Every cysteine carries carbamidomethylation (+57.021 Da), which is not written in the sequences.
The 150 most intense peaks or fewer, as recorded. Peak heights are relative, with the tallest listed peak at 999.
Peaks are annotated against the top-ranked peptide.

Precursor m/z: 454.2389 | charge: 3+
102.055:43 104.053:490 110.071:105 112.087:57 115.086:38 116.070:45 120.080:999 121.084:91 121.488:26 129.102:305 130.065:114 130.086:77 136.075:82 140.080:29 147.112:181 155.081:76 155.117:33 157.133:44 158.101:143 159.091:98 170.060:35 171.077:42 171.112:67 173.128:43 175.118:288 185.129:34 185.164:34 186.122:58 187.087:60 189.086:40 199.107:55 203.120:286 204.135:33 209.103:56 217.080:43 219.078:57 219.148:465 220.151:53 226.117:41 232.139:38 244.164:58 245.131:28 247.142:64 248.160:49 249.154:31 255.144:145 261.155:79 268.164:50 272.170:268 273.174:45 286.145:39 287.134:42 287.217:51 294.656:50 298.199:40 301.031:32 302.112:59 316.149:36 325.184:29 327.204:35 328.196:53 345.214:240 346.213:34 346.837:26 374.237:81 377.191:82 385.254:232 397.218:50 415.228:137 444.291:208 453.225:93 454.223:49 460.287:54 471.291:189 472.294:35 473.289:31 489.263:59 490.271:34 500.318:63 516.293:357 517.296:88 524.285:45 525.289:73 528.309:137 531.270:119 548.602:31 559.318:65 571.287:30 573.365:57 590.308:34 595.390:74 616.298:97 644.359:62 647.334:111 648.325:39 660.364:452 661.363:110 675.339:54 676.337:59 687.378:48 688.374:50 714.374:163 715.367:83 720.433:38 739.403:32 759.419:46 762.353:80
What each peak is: {"175.118": "y1 +R", "272.170": "y2 +P", "385.254": "y3 +I", "516.293": "y4 +M", "647.334": "y5 +M", "762.353": "y6 +D", "186.122": "b2 +KG", "415.228": "b5 +TGA", "528.309": "b6 +I", "714.374": "b8 +AD", "255.144": "y2-NH3", "397.218": "b5-H2O", "500.318": "a6", "287.134": "internal-GTGA", "104.053": "immonium M", "112.087": "immonium R-NH3", "273.174": "y2 isotope", "517.296": "y4 isotope"}
Best hit: KGTGAIADMMIPR
Conf.: 99%
Other candidates: none found
Explained intensity: 27%; Backbone bonds with an ion: 9 of 12; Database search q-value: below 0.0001; From protein: Putative 3-oxoadipate enol-lactonase (NITMOv2_4059, A0A0K2GHL3); Observed mass: 1359.695 Da; Stretches of unproven order: K1-G2, T3-A5

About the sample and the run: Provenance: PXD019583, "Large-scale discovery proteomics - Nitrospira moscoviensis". This sample is of Nitrospira moscoviensis origin. Conditions of this sample: run type: fraction series; strain: M-1; genome: NZ_CP011801.1; material: cells; medium: NOB mineral salts medium with nitrite; setting: membrane bioreactor, steady state; extract: soluble protein fraction, high pH reversed-phase fractionated; fraction: high pH fraction 6. The sample was digested using trypsin. MS/MS acquired on Q Exactive.